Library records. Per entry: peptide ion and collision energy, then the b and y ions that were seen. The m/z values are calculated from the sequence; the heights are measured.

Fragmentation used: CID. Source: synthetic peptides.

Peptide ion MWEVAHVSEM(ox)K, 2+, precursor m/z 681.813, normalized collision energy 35
294.148   22% [y2+]
318.127   47% [b2+]
373.679   1% [y6++]
409.197   3% [y7++]
423.191   2% [y3+]
447.170   62% [b3+]
458.731   2% [y8++]
470.721   4% [b8++]
510.223   64% [y4+]
523.253   21% [y9++]
535.242   2% [b9++]
546.238   19% [b4+]
609.291   39% [y5+]
616.292   35% [y10++]
617.275   25% [b5+]
746.350   78% [y6+]
754.334   42% [b6+]
817.387   100% [y7+]
853.403   76% [b7+]
916.456   61% [y8+]
940.435   16% [b8+]
1045.498   81% [y9+]
1069.477   45% [b9+]
1216.513   20% [b10+]
1231.578   7% [y10+]

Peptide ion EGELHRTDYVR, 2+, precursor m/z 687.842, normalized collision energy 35
274.187   2% [y2+]
316.114   3% [b3+]
405.217   2% [y6++]
437.251   83% [y3+]
469.720   5% [b8++]
473.746   7% [y7++]
530.288   43% [y8++]
551.252   7% [b9++]
552.278   3% [y4+]
566.257   5% [b5+]
594.810   3% [y9++]
600.786   5% [b10++]
623.320   100% [y10++]
653.325   17% [y5+]
722.358   5% [b6+]
809.426   7% [y6+]
938.433   91% [b8+]
1101.496   3% [b9+]
1200.564   21% [b10+]

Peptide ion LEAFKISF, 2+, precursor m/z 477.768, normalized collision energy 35
166.086   5% [y1+]
243.134   45% [b2+]
253.118   5% [y2+]
314.171   8% [b3+]
366.202   1% [y3+]
395.229   3% [b7++]
421.226   1% [y7++]
461.239   3% [b4+]
494.297   5% [y4+]
589.334   1% [b5+]
641.366   14% [y5+]
702.419   5% [b6+]
712.403   100% [y6+]
789.451   8% [b7+]
841.445   5% [y7+]

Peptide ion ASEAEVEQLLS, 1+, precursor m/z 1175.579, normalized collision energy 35
587.267   2% [b6+]
589.319   1% [y5+]
716.310   3% [b7+]
844.368   9% [b8+]
957.452   64% [b9+]
1070.536   100% [b10+]

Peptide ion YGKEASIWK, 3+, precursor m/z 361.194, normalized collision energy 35
147.113   16% [y1+]
221.092   3% [b2+]
223.642   8% [y3++]
239.618   3% [b4++]
267.158   11% [y4++]
275.137   11% [b5++]
302.676   2% [y5++]
318.653   11% [b6++]
333.192   37% [y2+]
349.187   50% [b3+]
375.195   2% [b7++]
431.245   11% [y7++]
446.276   26% [y3+]
459.756   100% [y8++]
468.235   8% [b8++]
478.230   3% [b4+]
533.308   20% [y4+]
549.267   6% [b5+]
604.345   2% [y5+]
636.299   4% [b6+]
733.388   3% [y6+]
749.383   3% [b7+]

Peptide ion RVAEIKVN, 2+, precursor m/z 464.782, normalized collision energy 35
133.061   1% [y1+]
232.129   8% [y2+]
327.214   1% [b3+]
349.221   2% [b6++]
360.224   4% [y3+]
398.756   55% [b7++]
456.257   100% [b4+]
473.308   3% [y4+]
569.341   20% [b5+]
697.436   35% [b6+]
796.504   3% [b7+]

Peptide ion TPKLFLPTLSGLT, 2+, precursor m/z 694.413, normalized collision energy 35
233.150   3% [y2+]
327.203   2% [b3+]
377.203   4% [y4+]
399.250   2% [b7++]
440.287   5% [b4+]
490.287   5% [y5+]
506.315   4% [b9++]
549.832   6% [b10++]
578.342   36% [b11++]
587.355   27% [b5+]
591.335   5% [y6+]
595.363   2% [y11++]
634.884   100% [b12++]
643.890   6% [y12++]
688.388   5% [y7+]
700.439   69% [b6+]
797.492   3% [b7+]
801.472   21% [y8+]
898.540   7% [b8+]
948.540   3% [y9+]
1011.624   24% [b9+]
1061.624   4% [y10+]
1098.656   12% [b10+]
1155.677   20% [b11+]
1268.761   2% [b12+]

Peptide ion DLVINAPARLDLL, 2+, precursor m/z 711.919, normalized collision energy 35
229.118   8% [b2+]
245.186   5% [y2+]
328.187   20% [b3+]
360.213   1% [y3+]
399.248   1% [y7++]
441.271   10% [b4+]
473.297   3% [y4+]
475.775   2% [b9++]
532.317   5% [b10++]
548.330   8% [y10++]
555.314   7% [b5+]
589.830   46% [b11++]
597.864   16% [y11++]
626.351   35% [b6+]
629.398   9% [y5+]
646.372   100% [b12++]
654.406   2% [y12++]
700.435   3% [y6+]
794.441   3% [b8+]
797.488   58% [y7+]
868.525   22% [y8+]
950.542   10% [b9+]
982.568   43% [y9+]
1063.626   8% [b10+]
1095.652   26% [y10+]
1178.653   28% [b11+]
1194.720   2% [y11+]
1291.737   2% [b12+]

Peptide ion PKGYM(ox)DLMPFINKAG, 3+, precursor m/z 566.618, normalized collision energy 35
223.624   1% [b4++]
226.155   2% [b2+]
275.171   1% [y3+]
325.187   2% [y6++]
354.655   2% [b6++]
373.713   100% [y7++]
389.214   6% [y4+]
411.197   9% [b7++]
439.234   21% [y8++]
446.240   6% [b4+]
476.717   62% [b8++]
495.776   7% [y9++]
502.298   14% [y5+]
525.243   8% [b9++]
553.289   6% [y10++]
593.275   2% [b5+]
598.778   5% [b10++]
626.807   1% [y11++]
649.367   10% [y6+]
655.320   5% [b11++]
708.302   4% [b6+]
712.341   6% [b12++]
736.849   9% [y13++]
746.420   74% [y7+]
776.389   13% [b13++]
800.897   1% [y14++]
811.907   8% [b14++]
821.386   8% [b7+]
877.460   4% [y8+]
952.427   50% [b8+]

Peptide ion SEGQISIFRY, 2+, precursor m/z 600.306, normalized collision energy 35
182.081   2% [y1+]
217.082   14% [b2+]
274.103   3% [b3+]
338.182   16% [y2+]
402.162   17% [b4+]
485.251   44% [y3+]
492.269   6% [y8++]
509.769   35% [b9++]
515.246   31% [b5+]
556.790   2% [y9++]
685.367   100% [y5+]
715.362   8% [b7+]
798.451   43% [y6+]
862.430   4% [b8+]
926.509   3% [y7+]
983.531   26% [y8+]
1018.532   6% [b9+]

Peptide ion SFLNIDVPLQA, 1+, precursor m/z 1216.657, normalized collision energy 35
428.250   45% [y4+]
462.235   2% [b4+]
527.319   6% [y5+]
575.319   7% [b5+]
642.346   5% [y6+]
690.346   5% [b6+]
755.430   3% [y7+]
789.414   100% [b7+]
869.473   3% [y8+]
886.467   3% [b8+]
982.557   8% [y9+]
999.551   17% [b9+]
1127.609   50% [b10+]

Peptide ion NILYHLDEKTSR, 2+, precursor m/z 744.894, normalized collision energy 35
228.134   4% [b2+]
262.151   1% [y2+]
341.218   12% [b3+]
363.199   4% [y3+]
435.229   2% [b7++]
491.294   10% [y4+]
493.257   8% [y8++]
499.751   2% [b8++]
504.282   4% [b4+]
563.798   2% [b9++]
574.788   27% [y9++]
614.322   10% [b10++]
620.336   21% [y5+]
631.330   46% [y10++]
641.341   12% [b5+]
657.838   6% [b11++]
687.872   38% [y11++]
735.363   100% [y6+]
754.425   7% [b6+]
848.447   24% [y7+]
869.452   15% [b7+]
985.506   42% [y8+]
998.494   9% [b8+]
1126.589   4% [b9+]
1148.569   31% [y9+]
1227.637   2% [b10+]
1261.654   9% [y10+]
1314.669   5% [b11+]